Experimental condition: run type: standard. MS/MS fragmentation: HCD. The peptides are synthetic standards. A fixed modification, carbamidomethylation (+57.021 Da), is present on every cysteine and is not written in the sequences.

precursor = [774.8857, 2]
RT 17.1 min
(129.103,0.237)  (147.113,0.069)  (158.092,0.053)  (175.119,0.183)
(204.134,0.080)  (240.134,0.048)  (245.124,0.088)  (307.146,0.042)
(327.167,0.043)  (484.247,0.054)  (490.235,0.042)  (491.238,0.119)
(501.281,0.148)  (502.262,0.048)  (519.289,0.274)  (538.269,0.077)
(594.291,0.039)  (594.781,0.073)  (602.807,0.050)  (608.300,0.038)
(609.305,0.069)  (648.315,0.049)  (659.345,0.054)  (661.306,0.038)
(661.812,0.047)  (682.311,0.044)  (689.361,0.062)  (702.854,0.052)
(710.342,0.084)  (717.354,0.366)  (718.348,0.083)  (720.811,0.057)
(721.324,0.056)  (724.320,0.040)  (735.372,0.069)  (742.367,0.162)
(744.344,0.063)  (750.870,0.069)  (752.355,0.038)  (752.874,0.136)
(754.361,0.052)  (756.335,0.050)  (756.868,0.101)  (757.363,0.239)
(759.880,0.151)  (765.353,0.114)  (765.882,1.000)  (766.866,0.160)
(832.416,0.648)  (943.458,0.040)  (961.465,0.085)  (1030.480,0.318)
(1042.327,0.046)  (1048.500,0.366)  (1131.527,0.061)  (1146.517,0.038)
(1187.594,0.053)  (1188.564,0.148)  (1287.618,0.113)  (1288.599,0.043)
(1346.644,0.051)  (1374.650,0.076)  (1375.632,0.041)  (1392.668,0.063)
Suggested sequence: GSSLRSEPSETGVSR (very high, 99%)
Elemental formula: C61H105N21O26 | Theoretical neutral mass: 1547.7540 Da | Share of listed intensity explained: 61% | Precursor neutral mass: 1547.757 Da | Order not fixed by the main ion series: G1-S2, S9-E10
Ion assignments: {"175.119": "y1", "519.289": "y5", "735.372": "y7", "832.416": "y8", "961.465": "y9", "1048.500": "y10", "602.807": "y11++", "659.345": "y12++", "702.854": "y13++", "501.281": "b5", "717.354": "b7", "1030.480": "b10", "1131.527": "b11", "1188.564": "b12", "594.781": "b12++", "1287.618": "b13", "1374.650": "b14", "158.092": "y1-NH3", "245.124": "y2-NH3", "502.262": "y5-NH3", "718.348": "y7-NH3", "943.458": "y9-H2O", "594.291": "y11-NH3++", "327.167": "b4-H2O", "484.247": "b5-NH3", "689.361": "a7", "765.882": "p-H2O++"}